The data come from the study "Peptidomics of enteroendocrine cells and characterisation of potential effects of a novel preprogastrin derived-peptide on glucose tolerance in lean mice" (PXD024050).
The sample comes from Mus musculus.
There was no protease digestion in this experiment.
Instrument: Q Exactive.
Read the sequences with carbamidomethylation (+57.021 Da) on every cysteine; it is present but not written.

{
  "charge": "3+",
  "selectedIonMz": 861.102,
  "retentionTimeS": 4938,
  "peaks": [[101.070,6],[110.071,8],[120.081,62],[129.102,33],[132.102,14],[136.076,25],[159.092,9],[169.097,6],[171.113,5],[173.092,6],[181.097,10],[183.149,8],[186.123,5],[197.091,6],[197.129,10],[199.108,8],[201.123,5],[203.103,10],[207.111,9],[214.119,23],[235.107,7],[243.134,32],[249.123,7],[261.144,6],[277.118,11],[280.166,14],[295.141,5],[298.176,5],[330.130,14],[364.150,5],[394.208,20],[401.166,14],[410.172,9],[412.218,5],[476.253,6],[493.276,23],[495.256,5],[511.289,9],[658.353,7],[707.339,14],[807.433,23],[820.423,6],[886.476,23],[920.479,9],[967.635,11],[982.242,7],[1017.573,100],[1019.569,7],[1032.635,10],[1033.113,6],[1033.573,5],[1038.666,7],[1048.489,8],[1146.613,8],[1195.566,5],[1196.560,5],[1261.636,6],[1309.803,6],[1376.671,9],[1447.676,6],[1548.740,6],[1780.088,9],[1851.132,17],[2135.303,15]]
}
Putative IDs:
* VNPTVFFDITADDEPLGRVSFEL 99%
Modified residues: none
Chemical formula: C118H177N27O38
Share of listed intensity explained: 61%
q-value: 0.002
Source protein: Peptidyl-prolyl cis-trans isomerase A (Ppia, P17742)
Location: 2-24
Protein's organism: Mus musculus
Observed mass: 2580.284 Da
Stretches of unproven order: V1-N2, P3-T4, F7-I9, T10-A11, P15-L16, G17-F21
Fragment annotation: 132.102 y1 | 261.144 y2 | 807.433 y7 | 1017.573 y9 | 1146.613 y10 | 1261.636 y11 | 1376.671 y12 | 1548.740 y14 | 214.119 b2 | 412.218 b4 | 511.289 b5 | 658.353 b6 | 243.134 y2-H2O | 197.091 b2-NH3 | 394.208 b4-H2O | 493.276 b5-H2O | 186.123 a2 | 171.113 internal-LG | 173.092 internal-TA | 181.097 internal-PT-H2O | 199.108 internal-PT | 201.123 internal-TV | 207.111 internal-SF-CO | 235.107 internal-SF | 249.123 internal-FE-CO | 277.118 internal-FE | 280.166 internal-PTV-H2O | 295.141 internal-FF | 298.176 internal-PTV | 364.150 internal-SFE | 410.172 internal-FFD | 495.256 internal-TVFF | 707.339 internal-PTVFFD | 120.081 Imm-F